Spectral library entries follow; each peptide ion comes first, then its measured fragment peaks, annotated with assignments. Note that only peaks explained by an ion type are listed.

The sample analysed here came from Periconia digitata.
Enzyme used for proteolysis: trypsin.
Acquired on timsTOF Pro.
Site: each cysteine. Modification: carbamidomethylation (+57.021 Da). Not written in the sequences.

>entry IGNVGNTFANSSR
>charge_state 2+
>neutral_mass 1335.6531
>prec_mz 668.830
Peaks
> 285.1510 | 10 [b3+]
> 384.2240 | 6 [b4+]
> 463.2280 | 7 [y4+]
> 517.2280 | 3 [y5-NH3+]
> 534.2630 | 10 [y5+]
> 538.2560 | 6 [b6-NH3+]
> 639.3030 | 8 [b7-NH3+]
> 659.8250 | 3 [precursor-H2O++]
> 681.3230 | 20 [y6+]
> 764.3540 | 2 [y7-H2O+]
> 782.3710 | 22 [y7+]
> 896.4160 | 23 [y8+]
> 935.4260 | 5 [y9-H2O+]
> 936.4170 | 14 [y9-NH3+]
> 953.4390 | 100 [y9+]
> 1052.5000 | 13 [y10+]
> 1166.5439 | 4 [y11+]
> 1205.5890 | 8 [y12-H2O+]
> 1223.5710 | 11 [y12+]
> 1336.6470 | 87 [precursor+]
$$$$
Probability: 99%